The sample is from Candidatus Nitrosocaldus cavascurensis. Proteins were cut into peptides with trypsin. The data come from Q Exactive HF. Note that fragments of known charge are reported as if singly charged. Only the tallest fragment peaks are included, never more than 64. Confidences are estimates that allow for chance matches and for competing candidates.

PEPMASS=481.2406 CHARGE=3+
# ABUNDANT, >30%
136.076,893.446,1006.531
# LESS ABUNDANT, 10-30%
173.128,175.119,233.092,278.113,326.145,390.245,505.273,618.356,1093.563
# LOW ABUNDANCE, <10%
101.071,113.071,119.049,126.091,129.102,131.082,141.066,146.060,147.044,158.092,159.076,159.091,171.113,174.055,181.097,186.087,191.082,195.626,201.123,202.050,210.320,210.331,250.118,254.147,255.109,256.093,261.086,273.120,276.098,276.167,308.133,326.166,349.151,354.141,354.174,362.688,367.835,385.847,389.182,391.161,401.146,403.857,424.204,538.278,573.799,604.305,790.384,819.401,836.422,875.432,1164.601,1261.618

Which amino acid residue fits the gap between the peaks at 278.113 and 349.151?
Delta = 71.038; match: alanine (A) (residue mass 71.037).

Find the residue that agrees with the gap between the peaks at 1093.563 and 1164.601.
Taking the difference yields 71.038, in agreement with alanine (A), residue mass 71.037.

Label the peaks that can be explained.
internal-AS-CO 131.082 | immonium Y 136.076 | internal-AS-H2O 141.066 | y1-NH3 158.092 | internal-AS 159.076 | immonium W 159.091 | internal-IG 171.113 | internal-SI-CO 173.128 | y1 175.119 | internal-NA 186.087 | y3 2+ 195.626 | internal-SI 201.123 | a2 250.118 | internal-NAS-H2O 255.109 | b2-NH3 261.086 | internal-NAS 273.120 | internal-GW(diox) 276.098 | b2 278.113 | b3 349.151 | internal-IGW(diox) 389.182 | y3 390.245 | y4 505.273 | y9-H2O 2+ 538.278 | y10-H2O 2+ 573.799 | y5 618.356 | y6-NH3 819.401 | y6 836.422 | y7-H2O 875.432 | y7 893.446 | y8 1006.531 | y9 1093.563 | y10 1164.601 | y11-NH3 1261.618

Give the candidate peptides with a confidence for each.
  YNASIGW(diox)IDSKR (probable, 90%)

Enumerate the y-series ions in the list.
y1, y3, y4, y5, y6, y7, y8, y9 and y10.